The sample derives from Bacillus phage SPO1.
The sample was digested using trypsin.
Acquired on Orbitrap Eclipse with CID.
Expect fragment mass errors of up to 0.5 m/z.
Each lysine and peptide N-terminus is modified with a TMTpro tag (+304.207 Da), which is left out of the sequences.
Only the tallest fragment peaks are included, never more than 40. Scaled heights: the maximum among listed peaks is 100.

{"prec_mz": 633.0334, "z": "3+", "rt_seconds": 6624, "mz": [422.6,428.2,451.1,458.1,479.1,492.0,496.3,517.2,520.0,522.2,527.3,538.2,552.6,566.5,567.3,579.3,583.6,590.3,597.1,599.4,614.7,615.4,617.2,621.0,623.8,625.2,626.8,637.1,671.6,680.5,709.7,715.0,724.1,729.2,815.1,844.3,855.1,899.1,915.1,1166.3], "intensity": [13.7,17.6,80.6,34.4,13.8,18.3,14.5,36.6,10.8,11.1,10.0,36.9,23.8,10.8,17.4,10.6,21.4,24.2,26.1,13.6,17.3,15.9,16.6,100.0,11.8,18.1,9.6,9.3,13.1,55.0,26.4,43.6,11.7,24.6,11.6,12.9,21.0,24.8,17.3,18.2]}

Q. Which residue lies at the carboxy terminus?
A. K, that is, lysine.

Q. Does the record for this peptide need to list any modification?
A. Modifications to report: none.

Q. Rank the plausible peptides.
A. VIIVDAQNDSSK
Confidence in the match: 0.99

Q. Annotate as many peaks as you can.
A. y(1) = 451.1, b(6) 2+ = 458.1, b(2) = 517.2, b(7) 2+ = 522.2, y(7) 2+ = 527.3, y(2) = 538.2, b(8) 2+ = 579.3, y(3) = 625.2, p-H2O 3+ = 626.8, b(9) 2+ = 637.1, b(10) 2+ = 680.5, b(11)-H2O 2+ = 715.0, b(5) = 844.3

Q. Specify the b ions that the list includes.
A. b2, b5, b6, b7, b8, b9 and b10.